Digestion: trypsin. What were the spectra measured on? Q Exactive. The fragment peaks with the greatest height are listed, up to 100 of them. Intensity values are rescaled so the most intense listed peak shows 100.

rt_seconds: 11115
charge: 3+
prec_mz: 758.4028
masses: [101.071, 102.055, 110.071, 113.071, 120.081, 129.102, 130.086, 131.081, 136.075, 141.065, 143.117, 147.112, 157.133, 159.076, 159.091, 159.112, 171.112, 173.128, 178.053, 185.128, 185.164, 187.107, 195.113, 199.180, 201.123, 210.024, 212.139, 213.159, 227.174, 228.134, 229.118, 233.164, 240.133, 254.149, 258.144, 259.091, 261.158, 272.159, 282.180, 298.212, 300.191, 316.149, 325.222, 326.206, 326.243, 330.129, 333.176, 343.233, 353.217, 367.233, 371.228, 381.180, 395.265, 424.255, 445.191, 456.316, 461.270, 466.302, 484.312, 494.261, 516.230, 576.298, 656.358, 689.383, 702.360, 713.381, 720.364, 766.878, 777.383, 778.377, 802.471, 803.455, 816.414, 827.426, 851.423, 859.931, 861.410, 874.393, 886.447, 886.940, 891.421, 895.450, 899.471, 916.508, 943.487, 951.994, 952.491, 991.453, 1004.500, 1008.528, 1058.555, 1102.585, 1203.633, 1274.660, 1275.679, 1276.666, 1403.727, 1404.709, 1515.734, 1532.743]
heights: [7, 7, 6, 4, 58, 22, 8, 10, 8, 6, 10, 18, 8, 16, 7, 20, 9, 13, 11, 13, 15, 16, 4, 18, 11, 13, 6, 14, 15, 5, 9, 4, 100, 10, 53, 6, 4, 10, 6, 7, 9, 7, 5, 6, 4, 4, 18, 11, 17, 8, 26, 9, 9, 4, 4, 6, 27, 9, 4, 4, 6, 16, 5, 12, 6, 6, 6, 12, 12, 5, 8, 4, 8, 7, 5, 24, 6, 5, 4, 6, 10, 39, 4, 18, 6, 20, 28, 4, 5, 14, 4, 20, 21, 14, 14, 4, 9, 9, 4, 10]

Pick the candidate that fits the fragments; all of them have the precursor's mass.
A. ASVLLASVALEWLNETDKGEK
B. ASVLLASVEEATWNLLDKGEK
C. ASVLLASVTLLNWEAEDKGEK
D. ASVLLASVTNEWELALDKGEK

ASVLLASVEEATWNLLDKGEK (B). Matching the b and y ions to the spectrum gives 15 for A, 22 for B, 15 for C and 16 for D.

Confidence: almost certain
Ions assigned:
  240.13 b3-H2O
  258.14 b3
  895.45 y16++
  952.49 y17++ isotope
  461.27 y4
  371.23 b4
  859.93 y15++
  129.10 y1-H2O
  1203.63 y10
  1102.59 y9
  951.99 y17++
  159.11 internal SV-CO
  199.18 internal LL-CO
  916.51 y8
  333.18 y3
  147.11 y1
  353.22 b4-H2O
  187.11 internal SV
  576.30 y5
  159.08 b2
  185.16 internal VL-CO
  227.17 internal LL
  213.16 internal VL
  1274.66 y11
  1008.53 y18++
  185.13 internal LA
  689.38 y6
  766.88 y13++
  343.23 a4
  201.12 internal VE-CO
  131.08 a2
  254.15 internal LAS-H2O
  1532.74 y13
  272.16 internal LAS
  466.30 b5-H2O
  229.12 internal VE
  300.19 internal SVL
  802.47 y7
  157.13 internal LA-CO
  816.41 y14++
  130.09 y1-NH3
  298.21 internal LLA
  102.06 imm(E)
  159.09 imm(W)
  316.15 y3-NH3
  702.36 y12++
  141.07 b2-H2O
  943.49 y17-NH3++
  282.18 internal SVL-H2O
  886.94 y16-NH3++
  456.32 a5
  259.09 internal EE
  228.13 internal NL
  851.42 y15-NH3++
  886.45 y16-H2O++
  484.31 b5
  1515.73 y13-NH3
  326.24 internal VLL
  330.13 internal EEA
  445.19 internal SVEE